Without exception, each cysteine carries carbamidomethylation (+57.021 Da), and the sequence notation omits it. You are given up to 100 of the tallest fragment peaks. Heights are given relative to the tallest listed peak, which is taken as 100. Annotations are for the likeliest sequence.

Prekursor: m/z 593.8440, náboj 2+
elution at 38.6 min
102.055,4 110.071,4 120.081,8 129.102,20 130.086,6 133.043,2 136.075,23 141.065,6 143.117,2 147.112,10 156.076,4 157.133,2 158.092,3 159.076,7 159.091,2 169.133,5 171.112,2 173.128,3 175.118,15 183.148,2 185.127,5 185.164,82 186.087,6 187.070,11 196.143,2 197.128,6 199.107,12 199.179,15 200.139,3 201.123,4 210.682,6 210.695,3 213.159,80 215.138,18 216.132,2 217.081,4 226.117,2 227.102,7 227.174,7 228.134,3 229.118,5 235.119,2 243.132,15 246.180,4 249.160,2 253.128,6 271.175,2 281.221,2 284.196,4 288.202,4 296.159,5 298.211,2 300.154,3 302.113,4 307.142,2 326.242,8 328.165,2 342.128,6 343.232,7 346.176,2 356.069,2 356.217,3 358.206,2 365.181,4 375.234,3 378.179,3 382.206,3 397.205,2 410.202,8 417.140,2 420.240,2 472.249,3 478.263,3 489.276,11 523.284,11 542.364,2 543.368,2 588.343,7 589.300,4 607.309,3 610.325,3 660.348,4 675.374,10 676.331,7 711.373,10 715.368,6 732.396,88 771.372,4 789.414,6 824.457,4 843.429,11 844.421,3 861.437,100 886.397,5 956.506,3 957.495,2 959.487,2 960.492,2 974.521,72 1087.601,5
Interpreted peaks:
861.437 → y8
732.396 → y7
185.164 → a2
213.159 → b2
974.521 → y9
215.138 → internal IE-CO
199.179 → internal LI-CO
243.132 → internal IE
175.118 → y1
843.429 → y8-H2O
187.070 → internal EG
489.276 → y4
675.374 → y6
326.242 → b3
159.076 → internal EG-CO
588.343 → y5
227.174 → internal LI
715.368 → y7-NH3
1087.601 → y10
102.055 → E immonium
201.123 → internal SL
288.202 → y2
300.154 → internal IEG
956.506 → y9-H2O
356.217 → internal LIE
158.092 → y1-NH3
375.234 → y3
472.249 → y4-NH3
173.128 → internal SL-CO
358.206 → y3-NH3
271.175 → y2-NH3
957.495 → y9-NH3
Best hit: VLIEGSVNSLR (high)
Calculated mass: 1185.6717 Da
Error: +1.4 ppm
Matched intensity: 66%
Precursor neutral mass: 1185.673 Da
Order not fixed by the main ion series: none

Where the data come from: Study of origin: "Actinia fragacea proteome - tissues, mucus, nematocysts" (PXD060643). Organism of origin: Actinia fragacea. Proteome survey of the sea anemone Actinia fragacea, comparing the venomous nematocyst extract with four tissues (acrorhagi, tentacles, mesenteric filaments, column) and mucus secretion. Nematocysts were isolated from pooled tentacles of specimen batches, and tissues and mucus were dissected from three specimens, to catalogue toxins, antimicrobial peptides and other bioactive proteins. The peptides result from digestion with trypsin. The mass spectrometer used for acquisition was Q Exactive HF.